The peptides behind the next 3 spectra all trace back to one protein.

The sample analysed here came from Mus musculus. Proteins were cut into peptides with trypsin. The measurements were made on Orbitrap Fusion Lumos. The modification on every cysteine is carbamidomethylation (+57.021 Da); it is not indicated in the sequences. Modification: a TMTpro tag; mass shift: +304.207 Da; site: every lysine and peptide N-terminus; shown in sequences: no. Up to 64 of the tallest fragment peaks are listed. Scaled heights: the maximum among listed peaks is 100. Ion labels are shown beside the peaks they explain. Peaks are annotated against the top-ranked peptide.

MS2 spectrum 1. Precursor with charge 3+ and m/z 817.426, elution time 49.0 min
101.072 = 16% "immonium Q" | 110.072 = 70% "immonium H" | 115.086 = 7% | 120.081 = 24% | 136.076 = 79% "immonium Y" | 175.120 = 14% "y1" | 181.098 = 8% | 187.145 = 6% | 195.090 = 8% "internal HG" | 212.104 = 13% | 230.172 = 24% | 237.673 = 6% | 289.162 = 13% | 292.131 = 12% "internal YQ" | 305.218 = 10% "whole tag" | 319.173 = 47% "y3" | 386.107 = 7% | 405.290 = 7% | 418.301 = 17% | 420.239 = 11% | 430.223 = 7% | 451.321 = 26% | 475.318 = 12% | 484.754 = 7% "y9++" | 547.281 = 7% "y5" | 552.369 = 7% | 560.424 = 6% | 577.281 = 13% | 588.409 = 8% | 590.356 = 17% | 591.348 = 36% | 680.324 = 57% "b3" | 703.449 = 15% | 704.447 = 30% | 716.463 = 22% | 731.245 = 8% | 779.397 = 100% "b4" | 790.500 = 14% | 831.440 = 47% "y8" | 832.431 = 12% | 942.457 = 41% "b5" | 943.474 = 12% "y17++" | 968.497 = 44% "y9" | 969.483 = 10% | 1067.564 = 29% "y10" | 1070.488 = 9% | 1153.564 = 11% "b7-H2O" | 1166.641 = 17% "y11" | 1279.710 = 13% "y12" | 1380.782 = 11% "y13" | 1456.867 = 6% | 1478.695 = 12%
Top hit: MEDVYQTLVVHGQVLDSGR
Est. probability: 90%
Not ruled out: n/a

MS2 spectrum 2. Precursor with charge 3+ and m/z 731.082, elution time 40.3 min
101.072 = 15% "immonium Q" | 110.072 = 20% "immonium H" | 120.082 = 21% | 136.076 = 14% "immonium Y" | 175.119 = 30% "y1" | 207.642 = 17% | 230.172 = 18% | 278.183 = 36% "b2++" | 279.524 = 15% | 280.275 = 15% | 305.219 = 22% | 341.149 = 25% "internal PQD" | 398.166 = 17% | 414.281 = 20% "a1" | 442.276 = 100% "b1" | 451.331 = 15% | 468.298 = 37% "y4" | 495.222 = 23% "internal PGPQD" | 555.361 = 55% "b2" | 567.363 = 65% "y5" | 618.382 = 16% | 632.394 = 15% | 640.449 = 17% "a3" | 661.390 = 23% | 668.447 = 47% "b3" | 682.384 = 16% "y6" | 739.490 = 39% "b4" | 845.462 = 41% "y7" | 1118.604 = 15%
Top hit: HLLAPGPQDIYDVPPVR
Est. probability: 99%
Not ruled out: n/a

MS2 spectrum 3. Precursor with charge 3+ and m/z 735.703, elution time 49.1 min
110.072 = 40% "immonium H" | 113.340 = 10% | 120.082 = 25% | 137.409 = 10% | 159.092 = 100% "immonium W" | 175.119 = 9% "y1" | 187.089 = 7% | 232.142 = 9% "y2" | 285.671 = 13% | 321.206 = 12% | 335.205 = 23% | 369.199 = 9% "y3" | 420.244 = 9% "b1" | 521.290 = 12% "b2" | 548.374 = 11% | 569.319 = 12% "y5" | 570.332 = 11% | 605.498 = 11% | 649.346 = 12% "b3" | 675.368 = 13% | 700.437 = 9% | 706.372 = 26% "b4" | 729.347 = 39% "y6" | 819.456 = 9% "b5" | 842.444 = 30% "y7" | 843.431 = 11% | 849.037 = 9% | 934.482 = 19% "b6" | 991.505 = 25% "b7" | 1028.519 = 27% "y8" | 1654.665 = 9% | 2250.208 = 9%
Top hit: DTQGLDGWWLCSLHGR
Est. probability: 99%
Not ruled out: n/a

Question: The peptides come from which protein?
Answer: Breast cancer anti-estrogen resistance protein 1 (Bcar1, Q61140).

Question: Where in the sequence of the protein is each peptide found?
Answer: DTQGLDGWWLCSLHGR (36-51), HLLAPGPQDIYDVPPVR (243-259), MEDVYQTLVVHGQVLDSGR (552-570).

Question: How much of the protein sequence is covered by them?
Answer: The peptides include 52 of the 874 residues of the protein (6%).